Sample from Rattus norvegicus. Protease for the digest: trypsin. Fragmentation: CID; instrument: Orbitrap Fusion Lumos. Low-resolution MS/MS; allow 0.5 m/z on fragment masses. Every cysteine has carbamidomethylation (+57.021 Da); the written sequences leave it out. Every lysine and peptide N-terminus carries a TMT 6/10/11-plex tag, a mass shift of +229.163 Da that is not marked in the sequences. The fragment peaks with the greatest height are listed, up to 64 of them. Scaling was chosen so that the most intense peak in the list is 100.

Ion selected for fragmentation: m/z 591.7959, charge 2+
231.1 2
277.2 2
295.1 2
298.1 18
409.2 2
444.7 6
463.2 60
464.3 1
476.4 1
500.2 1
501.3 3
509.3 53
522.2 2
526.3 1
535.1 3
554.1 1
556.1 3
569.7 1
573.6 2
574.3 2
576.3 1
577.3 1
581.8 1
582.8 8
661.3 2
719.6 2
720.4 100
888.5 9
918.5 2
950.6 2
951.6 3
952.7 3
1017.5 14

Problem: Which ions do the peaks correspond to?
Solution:
ion	m/z
y2 +EF	295.1
y4 +PA	463.2
b4	720.4
b6 +PA	888.5
b7 +E	1017.5
y2-H2O	277.2
precursor-H2O^2	582.8

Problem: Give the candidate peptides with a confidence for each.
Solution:
- DFDIPAEF | 99%

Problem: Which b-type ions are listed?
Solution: b4, b6 and b7.

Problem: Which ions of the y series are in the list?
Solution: y2 and y4.